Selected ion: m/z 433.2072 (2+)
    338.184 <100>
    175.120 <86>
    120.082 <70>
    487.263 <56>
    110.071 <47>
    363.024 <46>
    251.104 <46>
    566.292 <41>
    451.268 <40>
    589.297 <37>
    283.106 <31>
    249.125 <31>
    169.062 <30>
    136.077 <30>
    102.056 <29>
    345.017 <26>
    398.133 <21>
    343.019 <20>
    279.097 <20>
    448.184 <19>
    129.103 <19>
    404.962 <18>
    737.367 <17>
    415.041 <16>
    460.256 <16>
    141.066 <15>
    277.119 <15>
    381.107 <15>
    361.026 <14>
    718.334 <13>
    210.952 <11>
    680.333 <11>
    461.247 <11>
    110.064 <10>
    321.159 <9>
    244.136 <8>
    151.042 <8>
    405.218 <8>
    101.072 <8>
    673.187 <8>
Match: FEEAVDR [99%]
Theoretical neutral mass: 864.3977 Da
Matched intensity: 28%
Bonds covered: 4 of 6
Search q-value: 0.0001
Protein match: Mitochondrial outer membrane protein OM45 (OM45, P16547)
Protein positions: 143-149
Precursor neutral mass: 864.400 Da
Order not shown by the fragments: A4-D6
Annotated peaks: [(175.12, "y1"), (120.08, "immonium F"), (589.30, "y5"), (249.13, "a2"), (102.06, "immonium E"), (460.26, "y4"), (277.12, "b2"), (718.33, "y6")]

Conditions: The sample material stems from Saccharomyces cerevisiae. Enzyme used for proteolysis: trypsin. Fragmented using HCD.